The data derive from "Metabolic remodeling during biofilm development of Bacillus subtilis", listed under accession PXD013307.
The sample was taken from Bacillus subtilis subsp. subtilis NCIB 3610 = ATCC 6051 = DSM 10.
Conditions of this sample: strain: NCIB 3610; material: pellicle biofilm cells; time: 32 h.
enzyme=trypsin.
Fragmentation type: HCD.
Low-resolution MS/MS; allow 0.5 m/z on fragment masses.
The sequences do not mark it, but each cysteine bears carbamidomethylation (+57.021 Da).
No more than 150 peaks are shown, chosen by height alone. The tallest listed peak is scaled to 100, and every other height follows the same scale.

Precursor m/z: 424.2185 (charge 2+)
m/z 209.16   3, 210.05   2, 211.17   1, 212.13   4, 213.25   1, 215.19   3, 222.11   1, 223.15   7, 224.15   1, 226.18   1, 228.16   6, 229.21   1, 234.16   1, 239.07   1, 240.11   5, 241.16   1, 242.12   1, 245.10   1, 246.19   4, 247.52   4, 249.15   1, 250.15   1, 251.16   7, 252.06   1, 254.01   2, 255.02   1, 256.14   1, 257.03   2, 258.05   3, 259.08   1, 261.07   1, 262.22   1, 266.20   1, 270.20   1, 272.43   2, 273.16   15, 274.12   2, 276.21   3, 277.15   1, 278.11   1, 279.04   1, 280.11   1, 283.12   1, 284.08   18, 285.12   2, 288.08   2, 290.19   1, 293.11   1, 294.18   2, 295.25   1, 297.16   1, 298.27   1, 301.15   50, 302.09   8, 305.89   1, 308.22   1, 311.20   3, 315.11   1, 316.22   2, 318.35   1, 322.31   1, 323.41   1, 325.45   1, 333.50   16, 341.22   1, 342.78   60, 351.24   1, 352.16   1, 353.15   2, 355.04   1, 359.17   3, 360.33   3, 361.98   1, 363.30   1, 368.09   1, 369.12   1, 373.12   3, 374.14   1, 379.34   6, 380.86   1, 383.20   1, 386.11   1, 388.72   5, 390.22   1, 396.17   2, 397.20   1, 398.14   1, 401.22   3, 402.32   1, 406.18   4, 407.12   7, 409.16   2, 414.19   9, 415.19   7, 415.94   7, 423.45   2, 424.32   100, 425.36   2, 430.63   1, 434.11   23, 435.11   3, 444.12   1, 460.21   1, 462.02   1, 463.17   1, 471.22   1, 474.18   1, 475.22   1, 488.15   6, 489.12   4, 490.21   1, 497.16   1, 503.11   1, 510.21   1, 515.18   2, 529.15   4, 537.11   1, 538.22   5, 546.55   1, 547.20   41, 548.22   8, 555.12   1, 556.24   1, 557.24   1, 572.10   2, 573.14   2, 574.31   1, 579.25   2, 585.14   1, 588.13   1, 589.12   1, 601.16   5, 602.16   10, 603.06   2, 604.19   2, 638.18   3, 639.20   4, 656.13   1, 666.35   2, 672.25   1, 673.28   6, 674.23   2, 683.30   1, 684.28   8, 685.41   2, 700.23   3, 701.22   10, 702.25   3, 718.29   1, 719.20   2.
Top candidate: YHITGEK (near certain, 99%)
Modifications: none
Formula: C38H58N10O12
Explained intensity: 38%
Protein: RNA-binding protein KhpB (khpB, Q01620)
Measured neutral mass: 846.422 Da
Order not shown by the fragments: G5-E6
Peaks accounted for: 273.16 a2, 301.15 b2, 342.78 y6++, 396.17 b3-H2O, 414.19 b3, 434.11 y4, 435.11 y4 iso1, 497.16 b4-H2O, 515.18 b4, 547.20 y5, 548.22 y5 iso1, 673.28 a6, 684.28 y6, 685.41 y6 iso1, 701.22 b6, 702.25 b6 iso1